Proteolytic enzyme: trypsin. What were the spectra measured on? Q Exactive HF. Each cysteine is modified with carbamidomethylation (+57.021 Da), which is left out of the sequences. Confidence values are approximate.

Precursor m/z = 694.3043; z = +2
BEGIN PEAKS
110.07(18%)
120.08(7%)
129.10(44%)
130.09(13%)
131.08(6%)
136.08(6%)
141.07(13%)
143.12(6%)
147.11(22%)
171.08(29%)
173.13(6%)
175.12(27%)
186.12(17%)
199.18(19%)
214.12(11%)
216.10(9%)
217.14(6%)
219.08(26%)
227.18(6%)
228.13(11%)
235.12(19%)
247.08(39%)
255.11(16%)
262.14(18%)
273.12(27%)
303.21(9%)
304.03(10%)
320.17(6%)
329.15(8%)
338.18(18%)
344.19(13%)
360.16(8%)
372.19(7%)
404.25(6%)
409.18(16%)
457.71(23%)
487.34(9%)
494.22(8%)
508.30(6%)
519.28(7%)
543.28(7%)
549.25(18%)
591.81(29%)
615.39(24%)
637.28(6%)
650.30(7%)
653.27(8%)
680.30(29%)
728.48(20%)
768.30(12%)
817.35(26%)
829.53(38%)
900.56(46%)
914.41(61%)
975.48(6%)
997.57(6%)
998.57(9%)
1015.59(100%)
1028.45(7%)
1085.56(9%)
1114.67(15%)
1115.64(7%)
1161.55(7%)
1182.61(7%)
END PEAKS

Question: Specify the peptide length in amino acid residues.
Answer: 12 residues.

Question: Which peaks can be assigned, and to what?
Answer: 147.11 y1 +K | 262.14 y2 +D | 549.25 y5 +SAE | 680.30 y6 +M | 817.35 y7 +H | 409.18 y7(2+) | 914.41 y8 +P | 457.71 y8(2+) | 1028.45 y9 +N | 247.08 b2 +N(deam)M | 360.16 b3 +L | 129.10 y1-H2O | 130.09 y1-NH3 | 219.08 a2 | 110.07 immonium H

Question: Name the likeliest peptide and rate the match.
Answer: N(deam)MLNPHMSAEDK
Estimated probability: 0.98

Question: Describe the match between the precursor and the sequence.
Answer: The calculated m/z comes out at 694.3027, for an error of +2.3 ppm.

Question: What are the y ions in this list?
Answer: y1, y2, y5, y6, y7, y8 and y9.

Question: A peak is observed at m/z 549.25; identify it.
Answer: It is y5 at m/z 549.25: the last 5 residues (SAEDK), charge 1+.